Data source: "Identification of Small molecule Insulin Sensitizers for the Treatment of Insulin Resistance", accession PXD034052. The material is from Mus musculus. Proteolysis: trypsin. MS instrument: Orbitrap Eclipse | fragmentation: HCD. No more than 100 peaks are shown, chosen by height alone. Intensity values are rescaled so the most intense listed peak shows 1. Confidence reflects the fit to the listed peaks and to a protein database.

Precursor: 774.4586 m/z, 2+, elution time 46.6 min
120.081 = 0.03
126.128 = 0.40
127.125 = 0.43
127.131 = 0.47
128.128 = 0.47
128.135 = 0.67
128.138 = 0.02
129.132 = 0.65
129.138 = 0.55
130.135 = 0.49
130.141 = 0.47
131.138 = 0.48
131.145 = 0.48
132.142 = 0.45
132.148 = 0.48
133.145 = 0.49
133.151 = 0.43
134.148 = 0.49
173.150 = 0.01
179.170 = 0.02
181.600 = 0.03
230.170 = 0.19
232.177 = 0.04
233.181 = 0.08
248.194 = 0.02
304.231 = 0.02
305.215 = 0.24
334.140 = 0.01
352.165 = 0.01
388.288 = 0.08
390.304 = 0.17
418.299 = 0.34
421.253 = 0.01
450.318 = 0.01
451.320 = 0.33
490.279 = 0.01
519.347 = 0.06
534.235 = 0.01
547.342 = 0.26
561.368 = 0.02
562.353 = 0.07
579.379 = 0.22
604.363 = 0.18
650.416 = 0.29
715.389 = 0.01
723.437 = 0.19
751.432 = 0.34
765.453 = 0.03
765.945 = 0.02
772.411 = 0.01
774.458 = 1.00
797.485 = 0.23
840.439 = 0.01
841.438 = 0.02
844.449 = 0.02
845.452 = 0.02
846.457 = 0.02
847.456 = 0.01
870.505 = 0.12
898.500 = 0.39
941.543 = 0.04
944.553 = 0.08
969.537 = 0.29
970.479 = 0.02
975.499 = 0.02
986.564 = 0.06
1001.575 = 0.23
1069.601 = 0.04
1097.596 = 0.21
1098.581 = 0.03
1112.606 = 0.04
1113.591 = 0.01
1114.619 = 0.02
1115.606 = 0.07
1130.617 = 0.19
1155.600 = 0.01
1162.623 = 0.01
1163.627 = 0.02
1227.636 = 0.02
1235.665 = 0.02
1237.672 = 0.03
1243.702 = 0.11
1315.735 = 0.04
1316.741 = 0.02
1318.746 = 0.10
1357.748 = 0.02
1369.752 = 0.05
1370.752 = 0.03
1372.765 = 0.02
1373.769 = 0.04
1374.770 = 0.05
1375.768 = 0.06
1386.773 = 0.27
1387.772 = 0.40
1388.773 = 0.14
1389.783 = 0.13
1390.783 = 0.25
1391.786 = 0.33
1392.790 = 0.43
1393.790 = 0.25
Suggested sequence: (tmtpro)-LEGFFAQK(tmtpro)
Assignment confidence: 0.99
Other contenders: none
Modified residues: a TMTpro tag on the N-terminus and a TMTpro tag on K8 | Chemical formula: C61[13C]14H116N12[15N]4O18 | Calculated mass: 1546.9005 Da | Mass error: +1.4 ppm | Cleavages seen: 7 of 7 | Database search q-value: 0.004 | Observed mass: 1546.903 Da
Fragment ions: 120.081 [F immonium], 126.128 [reporter ion], 127.125 [reporter ion], 127.131 [reporter ion], 128.128 [reporter ion], 128.135 [reporter ion], 128.138 [reporter ion], 129.132 [reporter ion], 129.138 [reporter ion], 130.135 [reporter ion], 130.141 [reporter ion], 131.138 [reporter ion], 131.145 [reporter ion], 132.142 [reporter ion], 132.148 [reporter ion], 133.145 [reporter ion], 133.151 [reporter ion], 134.148 [reporter ion], 305.215 [whole tag], 334.140 [internal EGF], 352.165 [internal GFF], 390.304 [a1+], 418.299 [b1+], 451.320 [y1+], 519.347 [a2+], 547.342 [b2+], 561.368 [y2-H2O+], 562.353 [y2-NH3+], 579.379 [y2+], 604.363 [b3+], 650.416 [y3+], 723.437 [a4+], 751.432 [b4+], 765.453 [precursor-H2O++], 765.945 [precursor-NH3++], 774.458 [precursor++], 797.485 [y4+], 870.505 [a5+], 898.500 [b5+], 941.543 [a6+], 944.553 [y5+], 969.537 [b6+], 1001.575 [y6+], 1069.601 [a7+], 1097.596 [b7+], 1112.606 [y7-H2O+], 1113.591 [y7-NH3+], 1130.617 [y7+]